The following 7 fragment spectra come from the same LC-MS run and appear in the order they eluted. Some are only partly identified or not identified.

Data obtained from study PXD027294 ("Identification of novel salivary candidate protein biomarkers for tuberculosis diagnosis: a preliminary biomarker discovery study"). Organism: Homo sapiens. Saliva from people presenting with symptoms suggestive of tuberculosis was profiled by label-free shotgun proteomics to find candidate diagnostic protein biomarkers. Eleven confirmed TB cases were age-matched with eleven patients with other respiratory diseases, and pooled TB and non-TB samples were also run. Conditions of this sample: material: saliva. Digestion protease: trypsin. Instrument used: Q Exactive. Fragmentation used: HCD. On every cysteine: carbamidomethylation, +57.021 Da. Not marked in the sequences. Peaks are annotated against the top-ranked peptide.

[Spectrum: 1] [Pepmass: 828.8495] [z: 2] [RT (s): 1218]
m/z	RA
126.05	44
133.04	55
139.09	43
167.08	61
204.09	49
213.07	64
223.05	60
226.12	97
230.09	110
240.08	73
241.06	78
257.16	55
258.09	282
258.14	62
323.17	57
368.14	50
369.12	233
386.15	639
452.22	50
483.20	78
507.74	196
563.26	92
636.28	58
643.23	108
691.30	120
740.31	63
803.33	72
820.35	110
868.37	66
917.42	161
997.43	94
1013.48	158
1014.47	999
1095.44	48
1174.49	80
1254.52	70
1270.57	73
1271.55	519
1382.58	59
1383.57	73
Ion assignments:
563.26 y4
820.35 y6
917.42 y7
1014.47 y8
507.74 y8++
1174.49 y9
1271.55 y10
636.28 y10++
258.09 b2
386.15 b3
483.20 b4
643.23 b5
257.16 y2-H2O
258.14 y2-NH3
803.33 y6-NH3
997.43 y8-NH3
1254.52 y10-NH3
1382.58 y11-NH3
740.31 y12-NH3++
240.08 b2-H2O
368.14 b3-H2O
369.12 b3-NH3
133.04 a1
230.09 a2
226.12 PQ internal
323.17 PQP internal
452.22 PPQQ[+0.9840] internal
Ranking:
1. CPQPCPPQQ[+0.9840]CQQK (leaning)
2. CPQPCPPQ[+0.9840]QCQQK (doubtful)

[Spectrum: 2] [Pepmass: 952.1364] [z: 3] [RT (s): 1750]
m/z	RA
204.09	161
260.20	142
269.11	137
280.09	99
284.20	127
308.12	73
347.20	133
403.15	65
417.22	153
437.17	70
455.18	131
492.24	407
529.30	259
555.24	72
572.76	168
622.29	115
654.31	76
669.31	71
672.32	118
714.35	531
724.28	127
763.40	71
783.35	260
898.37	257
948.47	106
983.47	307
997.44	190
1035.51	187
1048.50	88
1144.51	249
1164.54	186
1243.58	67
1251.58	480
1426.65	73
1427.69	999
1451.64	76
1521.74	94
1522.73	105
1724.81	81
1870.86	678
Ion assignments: no assignments
Ranking: unassigned

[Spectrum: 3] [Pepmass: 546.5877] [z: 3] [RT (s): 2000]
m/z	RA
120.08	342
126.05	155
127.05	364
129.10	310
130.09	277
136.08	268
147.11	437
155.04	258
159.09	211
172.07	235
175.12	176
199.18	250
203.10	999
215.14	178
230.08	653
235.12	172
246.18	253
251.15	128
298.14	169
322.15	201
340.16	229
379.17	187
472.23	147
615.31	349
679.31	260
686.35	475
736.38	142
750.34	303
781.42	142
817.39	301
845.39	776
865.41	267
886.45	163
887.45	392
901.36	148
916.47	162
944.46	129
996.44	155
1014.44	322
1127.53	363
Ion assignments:
203.10 y2
340.16 y3
781.42 y8
172.07 b2
322.15 y3-H2O
155.04 b2-NH3
379.17 PGSH internal
120.08 Imm-F
Ranking:
1. GNPGSHFCGGTLIHPS (fairly confident)

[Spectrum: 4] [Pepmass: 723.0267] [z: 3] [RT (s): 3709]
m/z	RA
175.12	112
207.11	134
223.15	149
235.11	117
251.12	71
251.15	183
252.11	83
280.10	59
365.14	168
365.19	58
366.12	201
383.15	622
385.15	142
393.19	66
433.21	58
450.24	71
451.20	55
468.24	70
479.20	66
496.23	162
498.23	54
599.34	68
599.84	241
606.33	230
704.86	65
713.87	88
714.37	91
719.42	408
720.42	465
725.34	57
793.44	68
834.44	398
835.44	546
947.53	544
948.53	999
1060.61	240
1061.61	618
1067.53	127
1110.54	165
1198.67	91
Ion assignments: no assignments
Ranking: no peptide assigned

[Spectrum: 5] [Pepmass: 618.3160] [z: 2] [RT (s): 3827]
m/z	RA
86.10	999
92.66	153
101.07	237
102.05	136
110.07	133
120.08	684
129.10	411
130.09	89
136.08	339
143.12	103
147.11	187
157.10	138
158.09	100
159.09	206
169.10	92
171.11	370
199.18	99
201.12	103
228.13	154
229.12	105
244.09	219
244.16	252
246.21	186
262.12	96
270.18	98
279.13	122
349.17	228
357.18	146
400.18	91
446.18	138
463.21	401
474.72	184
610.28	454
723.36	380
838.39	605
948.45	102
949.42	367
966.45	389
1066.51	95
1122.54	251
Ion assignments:
147.11 y1
349.17 y3
463.21 y4
610.28 y5
723.36 y6
838.39 y7
966.45 y8
1122.54 y10
171.11 b2
270.18 b3
129.10 y1-H2O
130.09 y1-NH3
446.18 y4-NH3
948.45 y8-H2O
949.42 y8-NH3
474.72 y8-H2O++
143.12 a2
157.10 GV internal
201.12 DL-CO internal
228.13 VQ internal
229.12 DL internal
244.09 QD internal
262.12 FN internal
357.18 QDL internal
86.10 Imm-L/I
101.07 Imm-Q
120.08 Imm-F
Ranking:
1. LGVQDLFNSS[+27.9949]K (tentative)
2. LGVQDLFNS[+27.9949]SK (tentative)

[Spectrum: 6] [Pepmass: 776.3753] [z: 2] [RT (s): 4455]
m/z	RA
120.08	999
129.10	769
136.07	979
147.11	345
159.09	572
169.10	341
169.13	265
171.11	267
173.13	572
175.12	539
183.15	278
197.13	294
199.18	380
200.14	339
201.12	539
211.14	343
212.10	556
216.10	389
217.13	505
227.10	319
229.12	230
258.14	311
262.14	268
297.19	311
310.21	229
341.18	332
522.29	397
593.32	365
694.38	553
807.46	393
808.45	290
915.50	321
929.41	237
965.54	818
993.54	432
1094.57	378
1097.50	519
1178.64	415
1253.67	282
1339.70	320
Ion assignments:
147.11 y1
522.29 y4
593.32 y5
694.38 y6
807.46 y7
993.54 y8
1094.57 y9
129.10 y1-H2O
258.14 y2-H2O
120.08 Imm-F
159.09 Imm-W
Ranking:
1. DGNGNTWLTAFVT[+27.9949]K (fairly confident)

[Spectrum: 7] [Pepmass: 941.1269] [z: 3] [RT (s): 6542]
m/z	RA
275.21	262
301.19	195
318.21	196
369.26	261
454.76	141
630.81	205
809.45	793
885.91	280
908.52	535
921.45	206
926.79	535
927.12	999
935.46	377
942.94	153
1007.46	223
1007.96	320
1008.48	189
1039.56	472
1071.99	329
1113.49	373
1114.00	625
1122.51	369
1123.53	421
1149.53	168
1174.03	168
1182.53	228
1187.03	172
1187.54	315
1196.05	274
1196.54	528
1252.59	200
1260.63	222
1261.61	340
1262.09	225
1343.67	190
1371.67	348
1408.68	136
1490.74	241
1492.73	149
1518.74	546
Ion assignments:
318.21 y2
1114.00 y18++
369.26 b3
809.45 b7
908.52 b8
454.76 b8++
1039.56 b9
1371.67 b12
1518.74 b13
885.91 b15++
942.94 b16++
1007.46 b17++
1071.99 b18++
1122.51 b19++
1196.05 b20++
1252.59 b21++
301.19 y2-NH3
1149.53 y9-NH3
1113.49 b19-H2O++
1187.03 b20-H2O++
1187.54 b20-NH3++
1343.67 a12
1490.74 a13
935.46 prec-NH3+++
1007.96 b17++ isotope
Ranking:
1. LVRPEVDVMCTAFHDNEETFLK[+43.0058]K (leaning)
2. LVRPEVDVMCTAFHDNEETFLKK[+43.0058] (doubtful)